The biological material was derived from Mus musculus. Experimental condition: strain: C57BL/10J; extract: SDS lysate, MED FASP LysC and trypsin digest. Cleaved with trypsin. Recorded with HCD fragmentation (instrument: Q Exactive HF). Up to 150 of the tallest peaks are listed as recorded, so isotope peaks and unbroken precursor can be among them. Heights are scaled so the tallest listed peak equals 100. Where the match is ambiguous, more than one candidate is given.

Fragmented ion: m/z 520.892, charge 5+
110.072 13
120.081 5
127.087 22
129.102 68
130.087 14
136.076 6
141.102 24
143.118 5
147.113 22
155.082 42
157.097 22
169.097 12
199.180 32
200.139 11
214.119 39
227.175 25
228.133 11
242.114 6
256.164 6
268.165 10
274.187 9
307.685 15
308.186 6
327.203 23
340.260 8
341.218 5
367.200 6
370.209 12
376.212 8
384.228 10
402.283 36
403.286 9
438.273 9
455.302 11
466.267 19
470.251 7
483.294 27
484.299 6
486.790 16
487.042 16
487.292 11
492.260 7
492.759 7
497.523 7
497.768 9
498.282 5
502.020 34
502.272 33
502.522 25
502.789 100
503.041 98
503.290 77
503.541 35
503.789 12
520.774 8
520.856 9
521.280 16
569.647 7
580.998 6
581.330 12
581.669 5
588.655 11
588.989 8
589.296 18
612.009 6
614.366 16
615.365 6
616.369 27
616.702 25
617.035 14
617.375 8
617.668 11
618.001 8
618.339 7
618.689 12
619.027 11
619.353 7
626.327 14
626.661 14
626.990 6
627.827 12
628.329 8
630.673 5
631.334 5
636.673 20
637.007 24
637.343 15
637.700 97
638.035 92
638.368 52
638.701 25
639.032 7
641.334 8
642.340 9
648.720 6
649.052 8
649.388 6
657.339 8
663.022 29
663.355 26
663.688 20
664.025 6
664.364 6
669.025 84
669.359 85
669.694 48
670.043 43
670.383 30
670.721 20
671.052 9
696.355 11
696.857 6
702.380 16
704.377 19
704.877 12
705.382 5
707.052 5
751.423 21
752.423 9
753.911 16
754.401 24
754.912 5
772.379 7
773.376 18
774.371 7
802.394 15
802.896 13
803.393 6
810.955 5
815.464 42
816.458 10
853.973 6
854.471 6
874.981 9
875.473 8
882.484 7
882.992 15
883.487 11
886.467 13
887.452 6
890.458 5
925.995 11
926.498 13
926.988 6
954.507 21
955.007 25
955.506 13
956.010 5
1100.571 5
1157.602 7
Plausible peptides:
* GVVNILPGSGSLVGQRLSDHPDVRK [0.99]
Modified residues: none; Monoisotopic mass: 2599.4194 Da; Intensity explained: 33%; Bonds covered: 15 of 24; From protein: Cytosolic 10-formyltetrahydrofolate dehydrogenase (Aldh1l1, Q8R0Y6); Location: 621-645; Species: Mus musculus; Measured neutral mass: 2599.424 Da; Order not fixed by the main ion series: G1-V2, S11-L12, G14-D19, P21-D22, V23-R24
Peak annotations: 110.072 immonium H | 129.102 a2 | 130.087 y1-NH3 | 147.113 y1 | 157.097 b2 | 242.114 int(PGS) | 256.164 b3 | 268.165 int(LPG) | 307.685 y5²⁺ | 308.186 y5²⁺ 13C | 327.203 int(VNI) | 341.218 int(NIL) | 370.209 b4 | 376.212 y6²⁺ | 402.283 y3 | 403.286 y3 13C | 438.273 int(NILP) | 466.267 b5-NH3 | 483.294 b5 | 484.299 b5 13C | 569.647 y15³⁺ | 588.655 y16³⁺ | 588.989 y16³⁺ 13C | 614.366 y5 | 615.365 y5 13C | 617.668 y17³⁺ | 618.001 y17³⁺ 13C | 618.339 y17³⁺ 13C2 | 636.673 y18³⁺ | 637.007 y18³⁺ 13C | 637.343 y18³⁺ 13C2 | 669.025 y19³⁺ | 669.359 y19³⁺ 13C | 669.694 y19³⁺ 13C2 | 704.377 y12²⁺ | 704.877 y12²⁺ 13C | 705.382 y12²⁺ 13C2 | 751.423 y6 | 752.423 y6 13C | 753.911 y13²⁺ | 853.973 y15²⁺ | 854.471 y15²⁺ 13C | 882.484 y16²⁺ | 882.992 y16²⁺ 13C | 883.487 y16²⁺ 13C2 | 925.995 y17²⁺ | 926.498 y17²⁺ 13C | 954.507 y18²⁺ | 955.007 y18²⁺ 13C | 955.506 y18²⁺ 13C2 | 956.010 y18²⁺ 13C3